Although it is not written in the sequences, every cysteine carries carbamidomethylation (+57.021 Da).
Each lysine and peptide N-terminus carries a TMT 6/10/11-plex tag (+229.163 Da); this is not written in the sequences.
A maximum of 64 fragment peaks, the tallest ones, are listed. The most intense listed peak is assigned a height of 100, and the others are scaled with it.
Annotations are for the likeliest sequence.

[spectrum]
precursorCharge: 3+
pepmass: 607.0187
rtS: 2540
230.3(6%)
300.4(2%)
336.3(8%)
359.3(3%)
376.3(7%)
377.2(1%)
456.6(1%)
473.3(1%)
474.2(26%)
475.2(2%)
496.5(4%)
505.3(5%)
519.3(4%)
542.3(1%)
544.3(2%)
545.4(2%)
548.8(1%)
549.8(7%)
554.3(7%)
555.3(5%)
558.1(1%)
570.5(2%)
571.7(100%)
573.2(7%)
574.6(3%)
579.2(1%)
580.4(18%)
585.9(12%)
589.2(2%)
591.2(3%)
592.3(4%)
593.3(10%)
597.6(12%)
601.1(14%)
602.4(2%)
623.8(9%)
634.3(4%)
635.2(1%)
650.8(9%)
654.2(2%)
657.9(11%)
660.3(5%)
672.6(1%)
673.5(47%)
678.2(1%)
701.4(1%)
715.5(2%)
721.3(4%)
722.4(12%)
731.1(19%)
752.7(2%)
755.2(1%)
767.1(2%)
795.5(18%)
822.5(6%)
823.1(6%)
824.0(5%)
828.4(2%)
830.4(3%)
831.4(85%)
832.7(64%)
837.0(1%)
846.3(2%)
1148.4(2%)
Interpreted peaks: 376.3 (y1), 377.2 (y1 isotope), 474.2 (b2), 475.2 (b2 isotope), 496.5 (y4++), 505.3 (y2), 571.7 (y6-H2O++ or y6-NH3++), 573.2 (b3), 580.4 (y6++), 593.3 (b7++), 601.1 (precursor-H2O+++), 623.8 (y7++), 634.3 (y3), 635.2 (y3 isotope), 657.9 (b8++), 660.3 (b4), 673.5 (y8++), 731.1 (y9++), 828.4 (b6)
Likeliest peptide: EDVSPAKEEK (99%)
Elemental formula: C71[13C]12H138N15[15N]3O26
Matched intensity: 47%
Organism: Mus musculus

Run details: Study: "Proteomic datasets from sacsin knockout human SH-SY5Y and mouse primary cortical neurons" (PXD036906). The sample originates from Mus musculus. The protein sample was treated with trypsin for digestion. Fragmentation type: CID. Fragment m/z values are accurate only to about 0.5.